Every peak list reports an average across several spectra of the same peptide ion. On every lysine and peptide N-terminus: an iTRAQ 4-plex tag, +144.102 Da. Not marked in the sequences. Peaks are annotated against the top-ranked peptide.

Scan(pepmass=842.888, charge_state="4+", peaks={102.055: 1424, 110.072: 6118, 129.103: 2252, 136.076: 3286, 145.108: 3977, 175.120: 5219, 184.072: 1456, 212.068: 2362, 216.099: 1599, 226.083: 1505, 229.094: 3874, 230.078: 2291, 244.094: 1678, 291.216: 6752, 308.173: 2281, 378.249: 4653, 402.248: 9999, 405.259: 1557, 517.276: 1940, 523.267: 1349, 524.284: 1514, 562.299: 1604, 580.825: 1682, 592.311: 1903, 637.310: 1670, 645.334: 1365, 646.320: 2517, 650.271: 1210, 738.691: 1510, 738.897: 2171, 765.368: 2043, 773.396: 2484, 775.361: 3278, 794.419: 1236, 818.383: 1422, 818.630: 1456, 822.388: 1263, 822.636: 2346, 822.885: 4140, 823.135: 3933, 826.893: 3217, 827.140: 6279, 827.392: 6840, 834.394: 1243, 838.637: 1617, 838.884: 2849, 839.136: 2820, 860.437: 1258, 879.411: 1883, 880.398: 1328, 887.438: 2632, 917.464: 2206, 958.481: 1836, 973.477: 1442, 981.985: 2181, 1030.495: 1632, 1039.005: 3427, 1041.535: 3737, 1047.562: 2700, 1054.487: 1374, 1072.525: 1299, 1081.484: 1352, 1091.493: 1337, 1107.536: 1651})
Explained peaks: 175.120 y1 +R, 402.248 y3 +LN, 517.276 y4 +D, 646.320 y5 +E, 775.361 y6 +E, 1047.562 y7 +K, 524.284 y7^2, 580.825 y8^2 +I, 738.897 y11^2 +TTN, 860.437 y13^2 +NE, 917.464 y14^2 +N, 981.985 y15^2 +E, 1039.005 y16^2 +N, 1107.536 y17^2 +H, 738.691 y17^3, 308.173 b1 +Y, 523.267 b3 +TN, 637.310 b4 +N, 765.368 b5 +Q, 879.411 b6 +N, 794.419 y12-H2O^2, 973.477 y15-NH3^2, 1091.493 b8-CH4SO, 826.893 parent-CH4SO^4, 838.637 parent-NH3^4, 216.099 TN internal, 226.083 NE-H2O internal, 229.094 NN internal, 244.094 NE internal, 102.055 Imm-E, 110.072 Imm-H, 136.076 Imm-Y, 145.108 cleaved tag, 827.140 parent-CH4SO^4 isotope, 827.392 parent-CH4SO^4 2nd isotope, 838.884 parent-NH3^4 isotope, 839.136 parent-NH3^4 2nd isotope
Top hit: YTNNQNM[+15.9949]EHNENNETTNIKEEDLNR
Certainty: 0.99
Mods: oxidation on M7
Molecular formula: C130[13C]6H214N42[15N]2O54S

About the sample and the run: The sample analysed here came from Plasmodium falciparum. MS/MS fragmentation: HCD.